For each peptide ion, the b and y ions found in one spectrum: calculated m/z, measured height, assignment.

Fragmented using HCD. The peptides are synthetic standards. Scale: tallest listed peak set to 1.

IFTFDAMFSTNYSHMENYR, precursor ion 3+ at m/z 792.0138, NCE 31
175.119 -- 0.215 y1
261.160 -- 1.000 b2
338.182 -- 0.294 y2
362.207 -- 0.257 b3
452.225 -- 0.314 y3
468.703 -- 0.085 y7^2
581.268 -- 0.353 y4
607.256 -- 0.170 y9^2
657.780 -- 0.200 y10^2
701.296 -- 0.482 y11^2
712.308 -- 0.498 y5
774.830 -- 0.657 y12^2
840.351 -- 0.372 y13^2
849.367 -- 0.539 y6
875.869 -- 0.334 y14^2
933.383 -- 0.412 y15^2
936.399 -- 0.776 y7
1006.917 -- 0.329 y16^2
1057.441 -- 0.392 y17^2
1099.463 -- 0.391 y8
1100.461 -- 0.258 b18^2
1130.975 -- 0.082 y18^2
1213.505 -- 0.428 y9
1314.553 -- 0.403 y10
1401.585 -- 0.741 y11
1548.654 -- 0.535 y12
1679.694 -- 0.095 y13

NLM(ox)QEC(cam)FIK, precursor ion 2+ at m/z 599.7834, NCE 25
147.113 -- 0.275 y1
228.134 -- 0.369 b2
260.197 -- 0.101 y2
375.170 -- 0.188 b3
407.265 -- 0.091 y3
412.702 -- 0.023 y6^2
486.220 -- 0.454 y7^2
503.228 -- 0.038 b4
542.762 -- 0.394 y8^2
567.296 -- 0.206 y4
632.271 -- 0.048 b5
696.339 -- 0.267 y5
792.302 -- 0.022 b6
824.397 -- 0.653 y6
939.370 -- 0.039 b7
971.432 -- 1.000 y7
1052.454 -- 0.052 b8
1084.517 -- 0.010 y8

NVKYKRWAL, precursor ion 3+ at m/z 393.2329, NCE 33
132.102 -- 0.344 y1
203.139 -- 0.065 y2
214.119 -- 0.053 b2
418.742 -- 0.149 y6^2
482.790 -- 0.823 y7^2
488.280 -- 0.109 b7^2
523.798 -- 0.025 b8^2
532.324 -- 0.247 y8^2
545.319 -- 0.204 y4
673.414 -- 0.711 y5
836.478 -- 1.000 y6
964.573 -- 0.061 y7

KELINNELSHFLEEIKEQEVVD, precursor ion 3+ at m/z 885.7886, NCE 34
134.045 -- 0.060 y1
233.113 -- 0.450 y2
258.145 -- 0.260 b2
332.182 -- 0.020 y3
371.229 -- 0.278 b3
421.224 -- 0.052 b7^2
484.313 -- 0.167 b4
589.283 -- 0.035 y5
589.812 -- 0.607 b10^2
598.356 -- 0.057 b5
663.346 -- 0.471 b11^2
712.399 -- 0.082 b6
719.888 -- 0.280 b12^2
739.375 -- 0.039 y12^2
784.409 -- 0.431 b13^2
807.904 -- 0.034 y13^2
841.441 -- 0.252 b7
846.420 -- 0.095 y7
848.931 -- 1.000 b14^2
905.473 -- 0.503 b15^2
954.525 -- 0.118 b8
959.504 -- 0.052 y8
969.520 -- 0.080 b16^2
1034.042 -- 0.125 b17^2
1041.557 -- 0.233 b9
1088.547 -- 0.041 y9
1098.071 -- 0.040 b18^2
1162.592 -- 0.107 b19^2
1178.616 -- 0.099 b10
1199.610 -- 0.036 y20^2
1212.126 -- 0.071 b20^2

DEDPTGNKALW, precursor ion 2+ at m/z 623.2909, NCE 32
205.097 -- 1.000 y1
245.077 -- 0.918 b2
318.181 -- 0.250 y2
360.104 -- 0.408 b3
389.218 -- 0.005 y3
395.216 -- 0.009 y7^2
429.185 -- 0.006 b8^2
443.743 -- 0.684 y8^2
457.157 -- 0.034 b4
464.704 -- 0.027 b9^2
501.256 -- 0.023 y9^2
517.313 -- 0.105 y4
521.246 -- 0.013 b10^2
558.204 -- 0.031 b5
615.226 -- 0.025 b6
631.356 -- 0.048 y5
688.378 -- 0.252 y6
729.269 -- 0.066 b7
789.425 -- 0.238 y7
857.364 -- 0.043 b8
886.478 -- 0.453 y8
928.401 -- 0.308 b9
1001.505 -- 0.072 y9
1041.485 -- 0.212 b10

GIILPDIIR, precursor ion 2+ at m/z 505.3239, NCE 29
171.113 -- 0.166 b2
175.119 -- 0.048 y1
284.197 -- 0.495 b3
288.203 -- 0.016 y2
307.187 -- 0.217 y5^2
363.729 -- 0.055 y6^2
397.281 -- 0.057 b4
401.287 -- 0.061 y3
516.314 -- 0.050 y4
613.367 -- 1.000 y5
726.451 -- 0.368 y6
839.535 -- 0.267 y7

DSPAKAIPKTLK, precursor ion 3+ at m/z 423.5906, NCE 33
147.113 -- 0.896 y1
203.066 -- 0.424 b2
260.197 -- 0.233 y2
293.700 -- 0.361 y5^2
361.245 -- 0.297 y3
371.156 -- 0.040 b4
449.808 -- 0.269 y8^2
485.326 -- 0.240 y9^2
489.340 -- 0.128 y4
499.251 -- 0.070 b5
533.853 -- 0.654 y10^2
570.288 -- 0.274 b6
577.369 -- 0.024 y11^2
586.392 -- 1.000 y5
683.372 -- 0.070 b7
699.476 -- 0.127 y6
770.513 -- 0.259 y7
898.608 -- 0.095 y8
969.646 -- 0.059 y9